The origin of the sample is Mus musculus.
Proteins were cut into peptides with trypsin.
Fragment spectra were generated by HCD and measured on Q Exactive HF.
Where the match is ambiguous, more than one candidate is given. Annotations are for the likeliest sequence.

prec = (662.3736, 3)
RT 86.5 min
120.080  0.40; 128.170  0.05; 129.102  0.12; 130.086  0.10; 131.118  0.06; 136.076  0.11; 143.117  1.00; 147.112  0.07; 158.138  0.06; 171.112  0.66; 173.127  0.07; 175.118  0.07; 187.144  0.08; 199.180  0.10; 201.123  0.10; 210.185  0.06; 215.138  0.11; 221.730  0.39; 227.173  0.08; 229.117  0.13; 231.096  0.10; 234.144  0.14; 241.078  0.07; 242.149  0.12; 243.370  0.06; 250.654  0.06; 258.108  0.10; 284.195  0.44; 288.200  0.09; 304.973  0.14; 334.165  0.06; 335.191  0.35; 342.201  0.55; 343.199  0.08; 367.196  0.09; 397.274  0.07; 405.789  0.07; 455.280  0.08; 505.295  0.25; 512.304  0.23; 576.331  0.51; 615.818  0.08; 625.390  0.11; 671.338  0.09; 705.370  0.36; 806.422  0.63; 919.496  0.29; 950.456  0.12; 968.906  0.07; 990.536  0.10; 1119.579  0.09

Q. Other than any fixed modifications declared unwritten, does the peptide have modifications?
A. No, none.

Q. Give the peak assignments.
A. 147.112: y1 +K, 234.144: y2 +S, 335.191: y3 +T, 505.295: y5 +GL, 576.331: y6 +A, 705.370: y7 +E, 806.422: y8 +T, 919.496: y9 +L, 990.536: y10 +A, 1119.579: y11 +E, 171.112: b2 +AV, 284.195: b3 +I, 397.274: b4 +L, 512.304: b5 +D, 625.390: b6 +L, 129.102: y1-H2O, 130.086: y1-NH3, 615.818: y12-NH3²⁺, 143.117: a2, 187.144: int. LT-CO, 199.180: int. IL-CO, 201.123: int. LD-CO, 215.138: int. LT, 227.173: int. IL, 229.117: int. LD, 231.096: int. TE, 242.149: int. LQ, 258.108: int. QE, 342.201: int. ILD, 455.280: int. ILDL

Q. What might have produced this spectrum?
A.
- AVILDLLQEALTEAGLTSK (99%)

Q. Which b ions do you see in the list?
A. b2, b3, b4, b5 and b6.

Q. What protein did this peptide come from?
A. N(6)-L-threonylcarbamoyladenine synthase (Osgep, A0A0R4J1Y3), residues 51 to 69.